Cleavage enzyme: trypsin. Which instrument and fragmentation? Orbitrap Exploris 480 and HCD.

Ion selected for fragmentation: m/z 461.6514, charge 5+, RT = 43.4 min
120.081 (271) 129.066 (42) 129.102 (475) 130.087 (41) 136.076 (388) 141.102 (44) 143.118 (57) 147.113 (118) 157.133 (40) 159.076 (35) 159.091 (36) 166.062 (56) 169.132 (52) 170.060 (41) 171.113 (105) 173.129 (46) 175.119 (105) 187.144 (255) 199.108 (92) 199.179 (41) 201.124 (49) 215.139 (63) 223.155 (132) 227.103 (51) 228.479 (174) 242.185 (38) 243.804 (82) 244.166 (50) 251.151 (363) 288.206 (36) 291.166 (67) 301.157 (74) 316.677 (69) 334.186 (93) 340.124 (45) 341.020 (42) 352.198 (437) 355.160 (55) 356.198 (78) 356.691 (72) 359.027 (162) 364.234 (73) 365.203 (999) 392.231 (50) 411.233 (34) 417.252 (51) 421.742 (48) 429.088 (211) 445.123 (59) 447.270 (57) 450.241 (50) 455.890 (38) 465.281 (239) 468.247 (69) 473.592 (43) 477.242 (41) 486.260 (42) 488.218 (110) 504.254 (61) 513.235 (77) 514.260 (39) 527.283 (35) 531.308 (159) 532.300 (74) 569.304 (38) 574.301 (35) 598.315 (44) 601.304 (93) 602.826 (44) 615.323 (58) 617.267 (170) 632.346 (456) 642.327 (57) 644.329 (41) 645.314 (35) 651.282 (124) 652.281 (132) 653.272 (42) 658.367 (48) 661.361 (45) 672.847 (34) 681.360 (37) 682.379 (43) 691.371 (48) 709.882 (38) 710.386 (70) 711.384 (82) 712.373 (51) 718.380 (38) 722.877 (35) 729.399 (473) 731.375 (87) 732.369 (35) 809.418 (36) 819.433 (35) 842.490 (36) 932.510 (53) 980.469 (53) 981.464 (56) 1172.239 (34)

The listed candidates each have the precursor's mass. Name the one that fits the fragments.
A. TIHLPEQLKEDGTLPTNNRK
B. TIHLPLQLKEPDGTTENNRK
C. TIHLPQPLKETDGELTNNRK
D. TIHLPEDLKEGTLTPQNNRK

(A)

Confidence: almost certain, 99%
Labelled peaks: 365.20: y6^2, 129.10: y1-18, 729.40: y6, 632.35: y5, 352.20: b3, 251.15: IH internal, 187.14: a2, 465.28: b4, 531.31: y4, 223.16: IH-28 internal, 147.11: y1, 171.11: PT-28 internal, 334.19: y9^3, 199.11: PT internal, 243.80: y6^3, 711.38: y6-18, 356.20: y6-18^2, 364.23: IHL internal, 356.69: y6-17^2, 468.25: LPEQ internal, 316.68: y5^2, 215.14: b2, 615.32: y5-17, 447.27: b4-18, 355.16: PEQ internal, 932.51: b8, 417.25: y3, 227.10: PE internal, 712.37: y6-17, 691.37: b6, 421.74: y7^2, 130.09: y1-17, 477.24: HLPE internal, 644.33: b11-17^2, 242.19: LK internal, 681.36: b12^2, 842.49: y7, 159.08: GT internal, 819.43: b7, 722.88: b13-18^2, 672.85: b12-17^2